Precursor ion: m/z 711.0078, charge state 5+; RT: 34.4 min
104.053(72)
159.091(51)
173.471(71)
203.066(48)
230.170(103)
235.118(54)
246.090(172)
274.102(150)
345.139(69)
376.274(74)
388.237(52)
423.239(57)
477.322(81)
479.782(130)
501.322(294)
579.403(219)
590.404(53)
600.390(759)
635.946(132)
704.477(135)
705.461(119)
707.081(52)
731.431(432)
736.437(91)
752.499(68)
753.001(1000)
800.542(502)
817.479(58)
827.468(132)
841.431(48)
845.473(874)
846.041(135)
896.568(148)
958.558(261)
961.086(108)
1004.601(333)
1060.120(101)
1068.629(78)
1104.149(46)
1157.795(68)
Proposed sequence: [TMT6plex]-GTIVMNLLSDAAQSETWPHIK[TMT6plex]PLITK[TMT6plex]
Estimated probability: 0.99
Chemical formula: C153[13C]12H271N36[15N]3O44S
Calculated mass: 3550.0201 Da
Bonds covered: 21 of 25
Source protein: Ketol-acid reductoisomerase, mitochondrial (CTHT_0051680, G0SDG3)
Position in protein: 147-172
Species: Chaetomium thermophilum
Observed mass: 3550.003 Da
Order not fixed by the main ion series: G1-T2, S9-A11, P22-L23
Peak identities: 104.053 M immonium, 159.091 W immonium, 203.066 SD internal, 230.170 whole tag, 235.118 PH internal, 246.090 MN internal, 274.102 SDA internal, 345.139 QSE internal, 376.274 y(1), 388.237 b(2), 477.322 y(2), 501.322 b(3), 579.403 y(6) 2+, 590.404 y(3), 600.390 b(4), 635.946 y(7) 2+, 704.477 y(8) 2+, 705.461 PHIK[TMT6plex] internal, 731.431 b(5), 736.437 y(15) 3+, 753.001 y(9) 2+, 800.542 y(5), 817.479 a(6), 827.468 y(18) 3+, 845.473 b(6), 846.041 y(10) 2+, 896.568 y(11) 2+, 958.558 b(7), 961.086 y(12) 2+, 1004.601 y(13) 2+, 1060.120 y(14)-NH3 2+, 1068.629 y(14) 2+, 1104.149 y(15) 2+, 1157.795 y(6)

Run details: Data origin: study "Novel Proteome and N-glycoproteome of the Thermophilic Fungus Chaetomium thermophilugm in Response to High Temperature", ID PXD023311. The biological source of the sample is Thermochaetoides thermophila. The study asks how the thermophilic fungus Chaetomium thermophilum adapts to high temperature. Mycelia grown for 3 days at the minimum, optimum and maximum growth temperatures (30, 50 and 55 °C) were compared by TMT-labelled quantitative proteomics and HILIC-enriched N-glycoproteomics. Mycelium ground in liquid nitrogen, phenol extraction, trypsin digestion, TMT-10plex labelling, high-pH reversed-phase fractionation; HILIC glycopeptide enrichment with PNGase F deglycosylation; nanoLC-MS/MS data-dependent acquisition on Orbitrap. Recorded for this sample: strain: CGMCC 3.17990; material: mycelium; medium: CCM medium; time: 3 days growth; temperature: 30, 50 and 55 °C mixed in one TMT set; fraction: 12. The protein sample was treated with trypsin for digestion. Spectra were recorded on Q Exactive Plus using HCD fragmentation.